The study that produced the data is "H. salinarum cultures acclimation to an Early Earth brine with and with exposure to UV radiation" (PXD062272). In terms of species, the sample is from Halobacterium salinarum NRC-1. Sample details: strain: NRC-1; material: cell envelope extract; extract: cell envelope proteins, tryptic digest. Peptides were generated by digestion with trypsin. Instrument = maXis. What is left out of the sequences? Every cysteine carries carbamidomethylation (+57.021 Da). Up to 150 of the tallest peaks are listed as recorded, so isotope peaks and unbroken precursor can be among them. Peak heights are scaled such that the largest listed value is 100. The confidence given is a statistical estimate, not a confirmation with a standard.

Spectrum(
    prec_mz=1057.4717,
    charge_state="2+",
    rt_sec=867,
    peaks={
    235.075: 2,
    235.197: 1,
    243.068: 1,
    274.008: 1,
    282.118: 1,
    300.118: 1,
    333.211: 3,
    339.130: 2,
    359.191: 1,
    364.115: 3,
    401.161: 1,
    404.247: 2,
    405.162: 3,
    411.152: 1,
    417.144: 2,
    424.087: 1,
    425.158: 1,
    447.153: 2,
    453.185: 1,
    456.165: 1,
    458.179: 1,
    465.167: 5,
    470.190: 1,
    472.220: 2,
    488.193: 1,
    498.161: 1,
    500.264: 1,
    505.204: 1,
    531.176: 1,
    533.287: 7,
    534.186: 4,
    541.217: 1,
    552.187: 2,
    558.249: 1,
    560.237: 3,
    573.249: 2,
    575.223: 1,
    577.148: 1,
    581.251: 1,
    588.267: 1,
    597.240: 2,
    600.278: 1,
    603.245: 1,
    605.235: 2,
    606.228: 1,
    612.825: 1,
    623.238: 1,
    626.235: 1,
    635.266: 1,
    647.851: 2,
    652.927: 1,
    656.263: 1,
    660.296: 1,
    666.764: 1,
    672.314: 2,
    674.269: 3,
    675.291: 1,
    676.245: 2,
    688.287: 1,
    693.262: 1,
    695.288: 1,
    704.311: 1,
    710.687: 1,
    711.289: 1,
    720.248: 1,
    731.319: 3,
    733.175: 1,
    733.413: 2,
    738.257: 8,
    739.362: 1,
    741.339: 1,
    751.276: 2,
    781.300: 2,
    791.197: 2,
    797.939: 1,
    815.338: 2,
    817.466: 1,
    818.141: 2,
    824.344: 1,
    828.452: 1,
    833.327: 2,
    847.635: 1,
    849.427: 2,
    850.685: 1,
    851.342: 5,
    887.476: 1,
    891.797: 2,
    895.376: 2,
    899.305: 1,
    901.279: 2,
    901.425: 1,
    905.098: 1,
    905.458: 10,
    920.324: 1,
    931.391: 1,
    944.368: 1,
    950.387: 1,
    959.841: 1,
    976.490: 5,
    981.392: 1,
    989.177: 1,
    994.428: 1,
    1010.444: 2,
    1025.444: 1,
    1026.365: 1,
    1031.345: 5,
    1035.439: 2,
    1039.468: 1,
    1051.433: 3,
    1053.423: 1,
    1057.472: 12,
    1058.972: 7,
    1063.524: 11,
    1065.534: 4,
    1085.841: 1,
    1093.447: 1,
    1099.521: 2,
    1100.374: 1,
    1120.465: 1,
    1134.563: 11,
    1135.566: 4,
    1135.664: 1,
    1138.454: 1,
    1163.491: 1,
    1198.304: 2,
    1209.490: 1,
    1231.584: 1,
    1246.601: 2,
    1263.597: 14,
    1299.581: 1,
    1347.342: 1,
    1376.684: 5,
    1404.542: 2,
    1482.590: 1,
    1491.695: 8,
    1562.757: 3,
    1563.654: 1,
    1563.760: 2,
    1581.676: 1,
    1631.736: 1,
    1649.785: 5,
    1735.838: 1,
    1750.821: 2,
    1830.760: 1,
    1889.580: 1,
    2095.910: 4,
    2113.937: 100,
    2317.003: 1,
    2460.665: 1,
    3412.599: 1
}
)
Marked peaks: {"235.075": "b_2", "300.118": "b_3-CH4SO", "333.211": "y_3", "364.115": "b_3", "404.247": "y_4", "405.162": "int SETS", "447.153": "b_4-H2O", "465.167": "b_4", "533.287": "y_5", "534.186": "b_5-H2O", "552.187": "b_5", "605.235": "b_6-H2O", "623.238": "b_6", "720.248": "b_7-H2O", "733.413": "y_7", "738.257": "b_7", "833.327": "b_8-H2O", "851.342": "b_8", "905.458": "y_9", "976.490": "y_10", "1051.433": "b_10", "1057.472": "precursor++", "1063.524": "y_11", "1120.465": "b_11-H2O", "1134.563": "y_12", "1135.566": "y_12 M+1", "1138.454": "b_11", "1209.490": "b_12", "1246.601": "y_13-NH3", "1263.597": "y_13", "1376.684": "y_14", "1482.590": "b_15", "1491.695": "y_15", "1562.757": "y_16", "1563.654": "b_16-H2O", "1563.760": "y_16 M+1", "1581.676": "b_16", "1649.785": "y_17", "1750.821": "y_18", "2113.937": "precursor"}
Interpretation: M(+15.99)SETSADIEASAGDTVEAVSK - 99%
Precursor mass error: -3.8 ppm
Share of listed intensity explained: 61%
Cleavages seen: 16 of 20
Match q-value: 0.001
Protein: Sensory rhodopsin I transducer (htr1, P0DMI3)
Residues: 218-238
Organism: Halobacterium salinarum
Residues whose order the peaks leave open: M1-S2, G13-D14, V19-K21